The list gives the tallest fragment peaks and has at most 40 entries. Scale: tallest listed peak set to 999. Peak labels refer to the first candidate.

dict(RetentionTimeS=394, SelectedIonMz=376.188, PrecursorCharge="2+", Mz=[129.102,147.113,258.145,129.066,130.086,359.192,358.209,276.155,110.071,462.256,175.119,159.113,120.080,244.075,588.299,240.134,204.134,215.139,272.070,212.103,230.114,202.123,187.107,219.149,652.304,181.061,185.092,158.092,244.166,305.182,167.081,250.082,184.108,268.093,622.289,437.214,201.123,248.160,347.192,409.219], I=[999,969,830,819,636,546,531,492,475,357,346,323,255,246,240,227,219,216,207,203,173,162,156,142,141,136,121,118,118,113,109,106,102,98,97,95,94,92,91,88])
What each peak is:
129.102	a2
130.086	y1-NH3
147.113	y1
240.134	b3-H2O
258.145	b3
276.155	y2
347.192	y3
588.299	y6-CH4SO
Peptide: VGTM[+15.9949]AEK (very strong)
Mods: oxidation on M4; Molecular formula: C30H54N8O12S; Monoisotopic mass: 750.3582 Da; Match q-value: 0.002; Observed mass: 750.361 Da; Residues whose order the peaks leave open: V1-T3

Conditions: The sample comes from Homo sapiens. Sample conditions: strain: HEK293T; material: cells; genotype: overexpression of Flag-tagged Amuc_2172; treatment: bait: Flag-Amuc_2172; extract: anti-Flag immunoprecipitation. Proteins were subjected to digestion with trypsin. Precursors were fragmented using HCD; instrument: Orbitrap Fusion Lumos.